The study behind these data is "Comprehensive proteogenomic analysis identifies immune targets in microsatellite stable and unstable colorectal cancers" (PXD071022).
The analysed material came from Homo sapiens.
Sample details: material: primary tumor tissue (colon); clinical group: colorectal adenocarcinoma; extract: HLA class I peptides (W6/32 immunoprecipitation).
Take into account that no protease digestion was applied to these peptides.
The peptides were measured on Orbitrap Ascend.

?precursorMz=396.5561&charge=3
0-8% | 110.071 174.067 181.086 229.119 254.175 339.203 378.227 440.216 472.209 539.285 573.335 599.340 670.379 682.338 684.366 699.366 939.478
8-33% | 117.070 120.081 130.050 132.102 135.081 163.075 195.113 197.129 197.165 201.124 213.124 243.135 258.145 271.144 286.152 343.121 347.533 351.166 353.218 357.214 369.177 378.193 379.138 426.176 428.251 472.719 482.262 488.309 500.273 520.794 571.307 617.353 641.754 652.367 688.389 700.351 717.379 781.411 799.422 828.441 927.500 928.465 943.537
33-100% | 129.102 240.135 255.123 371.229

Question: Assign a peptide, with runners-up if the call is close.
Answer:
1) KEIEAEKVEL (almost certain, 99%)

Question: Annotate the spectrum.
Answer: {"132.10": "y1+", "488.31": "y4+", "617.35": "y5+", "688.39": "y6+", "258.15": "b2+", "371.23": "b3+", "500.27": "b4+", "571.31": "b5+", "700.35": "b6+", "828.44": "b7+", "243.14": "y2-H2O+", "599.34": "y5-H2O+", "670.38": "y6-H2O+", "799.42": "y7-H2O+", "240.14": "b2-H2O+", "353.22": "b3-H2O+", "482.26": "b4-H2O+", "682.34": "b6-H2O+", "339.20": "EKV-H2O internal", "357.21": "EKV internal", "428.25": "AEKV internal"}

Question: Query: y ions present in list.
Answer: y1, y4, y5 and y6.